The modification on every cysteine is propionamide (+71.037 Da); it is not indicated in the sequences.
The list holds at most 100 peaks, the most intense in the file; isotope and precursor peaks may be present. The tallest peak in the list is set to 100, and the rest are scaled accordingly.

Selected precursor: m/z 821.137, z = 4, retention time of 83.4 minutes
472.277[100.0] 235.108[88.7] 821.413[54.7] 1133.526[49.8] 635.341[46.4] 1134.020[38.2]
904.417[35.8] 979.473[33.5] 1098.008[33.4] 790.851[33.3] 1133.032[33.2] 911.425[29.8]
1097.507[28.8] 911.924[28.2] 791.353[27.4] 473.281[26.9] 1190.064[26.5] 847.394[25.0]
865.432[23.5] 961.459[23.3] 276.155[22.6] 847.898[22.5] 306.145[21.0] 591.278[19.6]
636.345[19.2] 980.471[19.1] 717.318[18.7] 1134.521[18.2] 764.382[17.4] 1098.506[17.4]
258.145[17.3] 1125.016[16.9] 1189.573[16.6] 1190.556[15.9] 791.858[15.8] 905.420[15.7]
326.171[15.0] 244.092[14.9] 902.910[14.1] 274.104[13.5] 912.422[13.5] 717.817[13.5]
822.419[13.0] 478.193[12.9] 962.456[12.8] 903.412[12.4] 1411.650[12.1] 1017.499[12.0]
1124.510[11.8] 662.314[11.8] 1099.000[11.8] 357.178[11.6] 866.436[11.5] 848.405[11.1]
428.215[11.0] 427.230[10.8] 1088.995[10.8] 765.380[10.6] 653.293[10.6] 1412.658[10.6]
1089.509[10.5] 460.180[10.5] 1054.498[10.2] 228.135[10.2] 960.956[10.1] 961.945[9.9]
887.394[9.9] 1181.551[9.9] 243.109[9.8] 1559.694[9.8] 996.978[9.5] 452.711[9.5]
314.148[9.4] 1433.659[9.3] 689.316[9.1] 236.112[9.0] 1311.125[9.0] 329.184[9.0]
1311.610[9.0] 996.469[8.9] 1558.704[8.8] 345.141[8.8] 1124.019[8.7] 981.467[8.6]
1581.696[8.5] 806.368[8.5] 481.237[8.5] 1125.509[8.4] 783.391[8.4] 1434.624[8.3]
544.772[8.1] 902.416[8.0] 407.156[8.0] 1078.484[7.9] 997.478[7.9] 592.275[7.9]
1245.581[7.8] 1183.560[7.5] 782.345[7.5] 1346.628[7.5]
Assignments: none made
Sequences that fit: unidentified

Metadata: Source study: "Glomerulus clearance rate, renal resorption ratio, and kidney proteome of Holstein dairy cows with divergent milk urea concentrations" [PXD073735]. Sample origin: Bos taurus. Digestion was done with trypsin. MS/MS acquired on Q Exactive HF.